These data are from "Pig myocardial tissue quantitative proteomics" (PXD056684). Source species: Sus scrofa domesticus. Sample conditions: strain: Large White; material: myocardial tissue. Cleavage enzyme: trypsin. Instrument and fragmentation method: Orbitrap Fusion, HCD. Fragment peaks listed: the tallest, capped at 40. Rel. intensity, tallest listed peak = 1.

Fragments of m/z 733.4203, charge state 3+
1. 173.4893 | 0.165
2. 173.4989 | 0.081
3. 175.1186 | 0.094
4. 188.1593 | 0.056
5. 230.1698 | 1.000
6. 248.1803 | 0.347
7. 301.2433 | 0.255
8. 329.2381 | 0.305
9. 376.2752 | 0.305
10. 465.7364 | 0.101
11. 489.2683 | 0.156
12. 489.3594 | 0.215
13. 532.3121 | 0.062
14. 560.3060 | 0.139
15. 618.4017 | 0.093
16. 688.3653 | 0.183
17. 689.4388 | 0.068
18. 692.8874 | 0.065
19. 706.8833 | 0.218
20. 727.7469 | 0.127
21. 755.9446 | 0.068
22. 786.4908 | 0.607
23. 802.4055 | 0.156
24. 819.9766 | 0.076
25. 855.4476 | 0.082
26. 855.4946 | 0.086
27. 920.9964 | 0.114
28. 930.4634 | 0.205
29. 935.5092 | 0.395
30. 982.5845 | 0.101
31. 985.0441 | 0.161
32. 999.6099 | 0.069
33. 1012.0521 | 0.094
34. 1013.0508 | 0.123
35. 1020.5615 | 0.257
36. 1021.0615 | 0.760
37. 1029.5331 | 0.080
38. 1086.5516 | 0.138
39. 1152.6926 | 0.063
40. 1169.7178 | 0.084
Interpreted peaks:
m/z 230.1698: whole tag
m/z 301.2433: a1
m/z 329.2381: b1
m/z 376.2752: y1
m/z 489.2683: b2
m/z 489.3594: y2
m/z 532.3121: a3
m/z 560.3060: b3
m/z 618.4017: y3
m/z 688.3653: b4
m/z 689.4388: y4
m/z 706.8833: b11^2
m/z 727.7469: p-17^3
m/z 755.9446: y12^2
m/z 786.4908: y5
m/z 802.4055: b5
m/z 819.9766: y13^2
m/z 855.4476: b14^2
m/z 855.4946: y14^2
m/z 930.4634: b6
m/z 935.5092: y15^2
m/z 982.5845: y7-17
m/z 999.6099: y7
m/z 1029.5331: b7
m/z 1086.5516: b8
m/z 1152.6926: y9-17
m/z 1169.7178: y9
Assignment: [TMT6plex]-VC[Carbamidomethyl]AQNQVGIGRPAELK[TMT6plex]
Match probability: 99%
Mods: a TMT 6/10/11-plex tag on the N-terminus, carbamidomethylation on C2 and a TMT 6/10/11-plex tag on K16; Formula: C89[13C]8H166N26[15N]2O27S; Theoretical neutral mass: 2197.2407 Da; Bonds covered: 14 of 15; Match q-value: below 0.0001; Precursor neutral mass: 2197.239 Da; Residues the ladder does not order: G10-R11